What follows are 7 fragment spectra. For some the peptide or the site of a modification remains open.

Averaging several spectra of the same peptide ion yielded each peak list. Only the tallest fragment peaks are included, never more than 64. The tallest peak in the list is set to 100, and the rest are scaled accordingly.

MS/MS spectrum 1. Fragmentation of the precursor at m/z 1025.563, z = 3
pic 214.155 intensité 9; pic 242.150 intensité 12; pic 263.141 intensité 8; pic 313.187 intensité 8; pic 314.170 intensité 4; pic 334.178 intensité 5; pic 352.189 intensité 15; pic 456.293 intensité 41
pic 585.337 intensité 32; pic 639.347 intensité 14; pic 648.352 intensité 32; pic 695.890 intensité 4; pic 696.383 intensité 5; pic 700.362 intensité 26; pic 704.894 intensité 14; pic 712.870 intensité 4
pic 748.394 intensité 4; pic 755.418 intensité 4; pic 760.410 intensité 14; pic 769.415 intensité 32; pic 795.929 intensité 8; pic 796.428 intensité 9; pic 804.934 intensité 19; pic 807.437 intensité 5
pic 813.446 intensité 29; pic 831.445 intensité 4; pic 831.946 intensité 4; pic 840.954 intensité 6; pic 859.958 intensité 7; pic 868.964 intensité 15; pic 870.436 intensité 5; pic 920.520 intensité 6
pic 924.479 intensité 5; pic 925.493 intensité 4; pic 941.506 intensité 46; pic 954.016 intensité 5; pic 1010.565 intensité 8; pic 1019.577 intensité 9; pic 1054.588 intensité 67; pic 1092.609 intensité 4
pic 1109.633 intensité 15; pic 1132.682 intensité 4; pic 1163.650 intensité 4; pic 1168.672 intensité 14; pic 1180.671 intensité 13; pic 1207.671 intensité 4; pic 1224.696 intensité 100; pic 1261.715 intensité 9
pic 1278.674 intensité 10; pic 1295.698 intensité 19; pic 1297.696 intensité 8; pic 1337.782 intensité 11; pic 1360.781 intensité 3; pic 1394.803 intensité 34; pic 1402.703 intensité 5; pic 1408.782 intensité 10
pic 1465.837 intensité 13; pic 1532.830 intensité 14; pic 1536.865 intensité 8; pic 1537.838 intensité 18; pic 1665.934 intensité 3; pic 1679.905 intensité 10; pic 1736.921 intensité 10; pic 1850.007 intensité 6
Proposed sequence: QIALALRDEVADLEAAGIGIIQ(deam)IDEPALR [very high, 99%]
From protein: 5-methyltetrahydropteroyltriglutamate--homocysteine methyltransferase (metE, P25665)
Taxon: Escherichia coli
Order not shown by the fragments: Q1-I2, L4-E9, I20-Q22, P26-R29
Annotated peaks:
* 456.293 = y4
* 648.352 = b12²⁺
* 769.415 = b14²⁺
* 585.337 = y5
* 813.446 = y7
* 700.362 = y6
* 1295.698 = b12
* 804.934 = b15²⁺
* 1537.838 = b14
* 1109.633 = b10
* 868.964 = b17²⁺
* 760.410 = b14-H2O²⁺
* 704.894 = b13²⁺
* 639.347 = b12-H2O²⁺
* 1180.671 = b11
* 242.150 = b2
* 1408.782 = b13
* 1679.905 = b16
* 1736.921 = b17
* 1278.674 = b12-NH3
* 214.155 = a2
* 796.428 = y7-NH3
* 1010.565 = b9
* 795.929 = b15-H2O²⁺
* 313.187 = b3
* 859.958 = b17-H2O²⁺
* 1850.007 = b18
* 924.479 = y8-H2O
* 696.383 = b13-NH3²⁺
* 954.016 = b19²⁺
* 831.946 = b16-NH3²⁺
* 1163.650 = b11-NH3
* 1092.609 = b10-NH3
* 925.493 = y8-H2O iso1
* 695.890 = b13-H2O²⁺
* 1207.671 = y11-H2O
* 831.445 = b16-H2O²⁺
* 314.170 = int. LEA

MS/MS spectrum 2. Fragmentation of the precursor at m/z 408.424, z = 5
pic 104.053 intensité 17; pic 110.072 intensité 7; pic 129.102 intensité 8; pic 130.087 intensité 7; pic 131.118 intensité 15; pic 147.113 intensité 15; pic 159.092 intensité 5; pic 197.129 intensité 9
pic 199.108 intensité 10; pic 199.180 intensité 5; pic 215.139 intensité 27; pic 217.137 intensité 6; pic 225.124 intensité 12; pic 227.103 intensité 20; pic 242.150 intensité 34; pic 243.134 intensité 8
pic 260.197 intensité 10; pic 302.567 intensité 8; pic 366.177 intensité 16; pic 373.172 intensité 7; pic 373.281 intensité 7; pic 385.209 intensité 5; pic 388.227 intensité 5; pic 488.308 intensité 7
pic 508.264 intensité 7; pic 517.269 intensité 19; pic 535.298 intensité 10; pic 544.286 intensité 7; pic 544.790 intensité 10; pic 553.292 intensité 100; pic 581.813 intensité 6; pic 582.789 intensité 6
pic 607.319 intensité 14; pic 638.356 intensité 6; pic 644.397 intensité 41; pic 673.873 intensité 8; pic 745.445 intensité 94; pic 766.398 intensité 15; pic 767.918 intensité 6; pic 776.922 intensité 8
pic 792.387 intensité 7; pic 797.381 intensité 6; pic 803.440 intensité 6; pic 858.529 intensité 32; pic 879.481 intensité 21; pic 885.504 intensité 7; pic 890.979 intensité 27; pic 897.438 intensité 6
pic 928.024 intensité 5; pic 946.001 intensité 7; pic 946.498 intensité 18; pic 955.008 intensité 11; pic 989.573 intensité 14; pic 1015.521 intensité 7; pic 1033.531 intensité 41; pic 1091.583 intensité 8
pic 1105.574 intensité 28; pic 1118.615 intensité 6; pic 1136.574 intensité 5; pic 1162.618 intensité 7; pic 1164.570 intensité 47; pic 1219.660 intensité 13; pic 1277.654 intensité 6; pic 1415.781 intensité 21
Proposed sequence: IQVEHPVTEM(ox)ITGVDLIK [very high, 99%]
From protein: Biotin carboxylase (accC, P24182)
Taxon: Escherichia coli
Order not shown by the fragments: I1-Q2, V3-H5, P6-V7, T8-E9, G13-V14
Annotated peaks:
* 745.445 = y7
* 644.397 = y6
* 1033.531 = b9
* 242.150 = b2
* 858.529 = y8
* 215.139 = int. IT
* 517.269 = b9²⁺
* 946.498 = b17²⁺
* 104.053 = imm(M)
* 366.177 = int. VEH
* 147.113 = y1
* 607.319 = b5
* 225.124 = b2-NH3
* 260.197 = y2
* 197.129 = int. PV
* 129.102 = y1-H2O
* 110.072 = imm(H)
* 488.308 = y4
* 508.264 = b9-H2O²⁺
* 373.281 = y3
* 373.172 = int. TGVD
* 1015.521 = b9-H2O
* 130.087 = y1-NH3
* 803.440 = b7
* 385.209 = int. GVDL

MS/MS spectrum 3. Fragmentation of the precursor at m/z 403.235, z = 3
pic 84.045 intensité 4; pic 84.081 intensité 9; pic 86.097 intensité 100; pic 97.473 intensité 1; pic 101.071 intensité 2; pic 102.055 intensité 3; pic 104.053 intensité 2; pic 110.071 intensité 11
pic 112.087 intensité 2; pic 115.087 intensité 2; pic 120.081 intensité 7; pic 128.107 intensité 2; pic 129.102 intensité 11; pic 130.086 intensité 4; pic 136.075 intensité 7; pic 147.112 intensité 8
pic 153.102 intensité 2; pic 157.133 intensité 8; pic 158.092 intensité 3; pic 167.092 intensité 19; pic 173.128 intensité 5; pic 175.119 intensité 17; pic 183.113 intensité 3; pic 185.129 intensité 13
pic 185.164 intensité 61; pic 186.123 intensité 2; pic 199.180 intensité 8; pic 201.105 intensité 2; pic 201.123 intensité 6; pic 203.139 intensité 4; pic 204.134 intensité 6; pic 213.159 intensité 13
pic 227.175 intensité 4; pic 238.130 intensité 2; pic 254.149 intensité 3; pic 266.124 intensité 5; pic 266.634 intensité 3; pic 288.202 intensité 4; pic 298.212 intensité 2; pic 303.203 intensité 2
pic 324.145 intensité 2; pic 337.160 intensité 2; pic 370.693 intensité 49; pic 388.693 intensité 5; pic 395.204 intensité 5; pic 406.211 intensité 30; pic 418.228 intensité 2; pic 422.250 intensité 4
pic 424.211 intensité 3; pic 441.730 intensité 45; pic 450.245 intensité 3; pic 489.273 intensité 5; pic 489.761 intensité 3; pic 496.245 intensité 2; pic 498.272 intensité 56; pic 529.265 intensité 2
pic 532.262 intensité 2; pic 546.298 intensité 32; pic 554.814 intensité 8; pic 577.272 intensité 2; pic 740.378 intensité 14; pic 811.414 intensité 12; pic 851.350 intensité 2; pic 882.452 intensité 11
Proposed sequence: VIIAAHGNS(cam)LR [very high, 99%]
From protein: 2,3-bisphosphoglycerate-dependent phosphoglycerate mutase (gpmA, P62707)
Taxon: Escherichia coli
Order not shown by the fragments: H6-G7, N8-S9
Annotated peaks:
* 86.097 = imm(L/I)
* 185.164 = a2
* 498.272 = y9²⁺
* 370.693 = y6²⁺
* 441.730 = y8²⁺
* 546.298 = y4
* 406.211 = y7²⁺
* 175.119 = y1
* 740.378 = y6
* 213.159 = b2
* 185.129 = int. IA
* 811.414 = y7
* 110.071 = imm(H)
* 882.452 = y8
* 554.814 = y10²⁺
* 157.133 = int. IA-CO
* 199.180 = int. II-CO
* 266.124 = int. AHG
* 227.175 = int. II
* 288.202 = y2
* 158.092 = y1-NH3
* 489.761 = y9-NH3²⁺
* 337.160 = int. AAHG
* 298.212 = int. IIA
* 112.087 = imm(R-NH3)

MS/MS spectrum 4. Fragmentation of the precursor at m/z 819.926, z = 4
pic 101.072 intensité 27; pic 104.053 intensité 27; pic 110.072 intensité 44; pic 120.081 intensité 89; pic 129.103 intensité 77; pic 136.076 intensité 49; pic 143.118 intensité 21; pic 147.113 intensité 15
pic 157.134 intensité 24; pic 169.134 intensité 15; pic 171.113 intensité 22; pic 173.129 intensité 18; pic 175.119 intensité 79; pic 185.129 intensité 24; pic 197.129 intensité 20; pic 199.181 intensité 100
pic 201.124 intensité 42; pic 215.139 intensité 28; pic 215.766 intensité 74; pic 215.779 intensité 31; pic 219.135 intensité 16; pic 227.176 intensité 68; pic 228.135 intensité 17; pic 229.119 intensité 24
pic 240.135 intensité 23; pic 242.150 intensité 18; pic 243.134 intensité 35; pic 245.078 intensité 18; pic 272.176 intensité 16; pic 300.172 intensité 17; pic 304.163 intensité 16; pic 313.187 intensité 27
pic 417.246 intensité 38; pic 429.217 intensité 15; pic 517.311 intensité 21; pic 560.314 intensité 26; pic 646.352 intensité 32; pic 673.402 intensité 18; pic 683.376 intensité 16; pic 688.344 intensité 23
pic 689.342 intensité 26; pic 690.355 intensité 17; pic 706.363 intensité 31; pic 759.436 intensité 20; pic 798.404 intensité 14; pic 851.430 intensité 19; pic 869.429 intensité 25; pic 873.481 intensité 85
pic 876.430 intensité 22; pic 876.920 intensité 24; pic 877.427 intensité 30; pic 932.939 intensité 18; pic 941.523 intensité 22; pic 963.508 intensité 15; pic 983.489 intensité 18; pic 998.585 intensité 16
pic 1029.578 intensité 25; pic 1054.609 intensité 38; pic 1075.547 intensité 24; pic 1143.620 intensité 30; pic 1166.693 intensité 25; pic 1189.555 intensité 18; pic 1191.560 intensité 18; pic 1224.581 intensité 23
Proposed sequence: LLLEKPDMLLLDEPTNHLDAESVAW(ox)LER [high, 90%]
From protein: Energy-dependent translational throttle protein EttA (ettA, P0A9W3)
Taxon: Escherichia coli
Order not shown by the fragments: L3-L10, L11-E13, P14-L18, D19-V23, A24-W25
Annotated peaks:
* 199.181 = a2
* 175.119 = y1
* 227.176 = b2
* 110.072 = imm(H)
* 417.246 = y3
* 877.427 = y15²⁺
* 104.053 = imm(M)
* 1166.693 = b10
* 1191.560 = y10
* 932.939 = y16-H2O²⁺
* 690.355 = y5
* 304.163 = y2
* 683.376 = int. PDMLLL

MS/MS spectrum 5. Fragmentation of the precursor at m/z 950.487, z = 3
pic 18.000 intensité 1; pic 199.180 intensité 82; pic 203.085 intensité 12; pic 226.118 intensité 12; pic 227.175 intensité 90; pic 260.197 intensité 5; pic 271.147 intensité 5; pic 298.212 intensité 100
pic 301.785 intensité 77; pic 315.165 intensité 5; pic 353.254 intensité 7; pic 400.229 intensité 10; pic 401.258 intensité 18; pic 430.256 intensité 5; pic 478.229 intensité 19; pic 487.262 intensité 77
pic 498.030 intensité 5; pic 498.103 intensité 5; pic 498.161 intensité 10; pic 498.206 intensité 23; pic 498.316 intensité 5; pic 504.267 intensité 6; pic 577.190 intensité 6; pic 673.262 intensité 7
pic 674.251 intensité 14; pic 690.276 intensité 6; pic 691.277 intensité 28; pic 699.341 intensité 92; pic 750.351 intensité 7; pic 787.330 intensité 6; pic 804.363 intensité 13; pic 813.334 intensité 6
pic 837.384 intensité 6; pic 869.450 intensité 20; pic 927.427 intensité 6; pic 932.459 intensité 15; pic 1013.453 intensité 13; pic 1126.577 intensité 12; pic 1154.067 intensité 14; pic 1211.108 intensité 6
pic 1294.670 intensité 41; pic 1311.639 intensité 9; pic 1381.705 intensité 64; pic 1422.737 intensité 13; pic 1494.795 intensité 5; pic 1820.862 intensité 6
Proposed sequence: ILAMLGDSVTTDHISPAGSIK(carb)PDSPAGR [low, 60%]
Annotated peaks:
* 298.212 = b3
* 699.341 = y7
* 227.175 = b2
* 199.180 = a2
* 487.262 = y5
* 226.118 = int. PAG
* 203.085 = int. AM
* 400.229 = y4
* 1211.108 = y24²⁺

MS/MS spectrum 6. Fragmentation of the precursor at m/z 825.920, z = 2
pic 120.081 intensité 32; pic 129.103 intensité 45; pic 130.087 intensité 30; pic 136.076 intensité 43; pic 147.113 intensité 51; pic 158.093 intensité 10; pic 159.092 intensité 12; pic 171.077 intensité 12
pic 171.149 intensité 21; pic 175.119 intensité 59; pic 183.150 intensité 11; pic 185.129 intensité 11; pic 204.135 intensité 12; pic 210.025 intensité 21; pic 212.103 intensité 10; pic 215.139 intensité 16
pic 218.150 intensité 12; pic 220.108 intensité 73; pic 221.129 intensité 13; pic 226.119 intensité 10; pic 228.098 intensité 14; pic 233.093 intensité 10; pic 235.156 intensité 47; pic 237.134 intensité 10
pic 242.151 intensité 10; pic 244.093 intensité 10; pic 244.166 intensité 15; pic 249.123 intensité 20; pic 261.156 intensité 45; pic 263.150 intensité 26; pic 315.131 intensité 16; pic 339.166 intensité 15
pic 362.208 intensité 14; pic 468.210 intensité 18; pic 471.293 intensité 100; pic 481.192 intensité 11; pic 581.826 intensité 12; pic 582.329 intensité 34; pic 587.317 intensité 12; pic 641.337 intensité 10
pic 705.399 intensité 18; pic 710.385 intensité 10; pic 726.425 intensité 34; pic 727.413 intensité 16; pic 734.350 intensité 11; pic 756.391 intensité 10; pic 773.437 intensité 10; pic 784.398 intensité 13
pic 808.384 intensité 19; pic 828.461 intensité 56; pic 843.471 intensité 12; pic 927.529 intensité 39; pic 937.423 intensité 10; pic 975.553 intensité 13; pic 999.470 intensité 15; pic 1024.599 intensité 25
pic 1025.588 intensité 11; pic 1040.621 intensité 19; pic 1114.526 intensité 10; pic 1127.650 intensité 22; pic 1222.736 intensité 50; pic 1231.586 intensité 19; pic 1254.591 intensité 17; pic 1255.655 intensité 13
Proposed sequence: STGS(fo)YSLVTQQPLGGK [moderate, 65%] / STGSYS(fo)LVTQQPLGGK [very low, 30%]
Same sequence; the site is what is uncertain.
From protein: DNA-directed RNA polymerase subunit beta (rpoB, P0A8V2)
Taxon: Escherichia coli
Annotated peaks (first sequence):
* 471.293 = y5
* 828.461 = y8
* 147.113 = y1
* 261.156 = y3
* 129.103 = y1-H2O
* 136.076 = imm(Y)
* 927.529 = y9
* 582.329 = y6-NH3
* 130.087 = y1-NH3
* 1127.650 = y11
* 1040.621 = y10
* 727.413 = y7
* 228.098 = b3-H2O
* 171.077 = b2-H2O
* 204.135 = y2
* 710.385 = y7-NH3

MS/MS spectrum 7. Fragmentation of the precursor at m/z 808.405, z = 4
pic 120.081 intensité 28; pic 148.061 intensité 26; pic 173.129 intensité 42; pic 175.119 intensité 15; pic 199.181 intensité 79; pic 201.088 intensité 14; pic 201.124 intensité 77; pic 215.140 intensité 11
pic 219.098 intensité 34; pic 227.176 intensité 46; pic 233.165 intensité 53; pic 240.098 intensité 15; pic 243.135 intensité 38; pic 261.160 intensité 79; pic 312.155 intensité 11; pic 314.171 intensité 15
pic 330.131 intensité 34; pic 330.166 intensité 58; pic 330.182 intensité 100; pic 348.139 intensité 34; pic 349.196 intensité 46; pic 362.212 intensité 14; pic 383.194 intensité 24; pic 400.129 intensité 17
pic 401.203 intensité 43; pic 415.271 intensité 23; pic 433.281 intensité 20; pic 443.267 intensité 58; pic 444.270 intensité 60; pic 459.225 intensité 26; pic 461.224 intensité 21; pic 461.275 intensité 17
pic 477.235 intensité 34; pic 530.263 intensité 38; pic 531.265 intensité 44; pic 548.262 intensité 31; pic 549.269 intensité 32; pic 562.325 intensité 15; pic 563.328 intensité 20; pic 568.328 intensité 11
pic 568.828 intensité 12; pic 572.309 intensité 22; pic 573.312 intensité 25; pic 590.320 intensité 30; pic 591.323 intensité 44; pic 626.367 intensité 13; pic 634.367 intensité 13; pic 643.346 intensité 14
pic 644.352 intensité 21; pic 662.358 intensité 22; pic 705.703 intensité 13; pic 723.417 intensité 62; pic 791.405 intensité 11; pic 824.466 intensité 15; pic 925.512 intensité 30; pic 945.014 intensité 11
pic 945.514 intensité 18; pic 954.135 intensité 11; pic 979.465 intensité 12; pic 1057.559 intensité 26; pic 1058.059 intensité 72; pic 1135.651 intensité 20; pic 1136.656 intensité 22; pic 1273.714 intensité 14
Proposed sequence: ILEQC(cam)LNNMPEGPF(deam)KADHPLTTPPPKER [high, 90%]
From protein: NADH-quinone oxidoreductase subunit C/D (nuoC, P33599)
Taxon: Escherichia coli
Order not shown by the fragments: E3-M9, P10-H18, P19-L20, P24-E27
Annotated peaks:
* 199.181 = a2
* 1058.059 = y19²⁺
* 723.417 = y6
* 227.176 = b2
* 925.512 = y8
* 120.081 = imm(F)
* 1136.656 = y10 iso1
* 1135.651 = y10
* 175.119 = y1
* 824.466 = y7
* 362.212 = y6²⁺
* 705.703 = y19³⁺
* 626.367 = y5
* 568.828 = y10²⁺ iso1
* 568.328 = y10²⁺

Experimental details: Sample species: Escherichia coli. The technique used to fragment the peptides was HCD.